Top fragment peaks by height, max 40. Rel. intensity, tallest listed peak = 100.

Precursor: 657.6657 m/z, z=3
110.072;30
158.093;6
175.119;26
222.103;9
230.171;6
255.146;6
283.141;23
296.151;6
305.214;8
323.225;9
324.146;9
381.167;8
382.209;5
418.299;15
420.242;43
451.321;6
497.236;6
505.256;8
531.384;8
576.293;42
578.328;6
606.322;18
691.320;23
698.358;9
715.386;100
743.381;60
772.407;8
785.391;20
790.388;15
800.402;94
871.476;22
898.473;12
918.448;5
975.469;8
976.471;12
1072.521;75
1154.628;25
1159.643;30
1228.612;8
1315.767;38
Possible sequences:
* [TMTpro]-DWHGVPGQVDAAMAGR	firm
Elemental formula: C79[13C]7H132N24[15N]2O25S | Error: -0.0 ppm | Protein: Vitronectin (VTN, P04004) | Position in protein: 338-353 | Neutral mass: 1969.975 Da
What each peak is: 110.072 [immonium H], 158.093 [y_1-NH3], 175.119 [y_1], 283.141 [int(PGQ)], 296.151 [int(WH-CO)], 305.214 [cleaved tag], 324.146 [int(WH)], 381.167 [int(WHG)], 382.209 [int(VPGQ)], 420.242 [b_1], 497.236 [int(PGQVD)], 505.256 [y_5], 576.293 [y_6], 578.328 [a_2], 606.322 [b_2], 691.320 [y_7], 698.358 [b_10++], 715.386 [a_3], 743.381 [b_3], 772.407 [a_4], 790.388 [y_8], 800.402 [b_4], 918.448 [y_9], 975.469 [y_10], 1072.521 [y_11], 1228.612 [y_13]

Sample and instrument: The sample was prepared from Homo sapiens. For digestion, trypsin was used. MS used: Q Exactive HF-X. Fragment m/z values are singly charged equivalents where a charge could be assigned, and as recorded otherwise.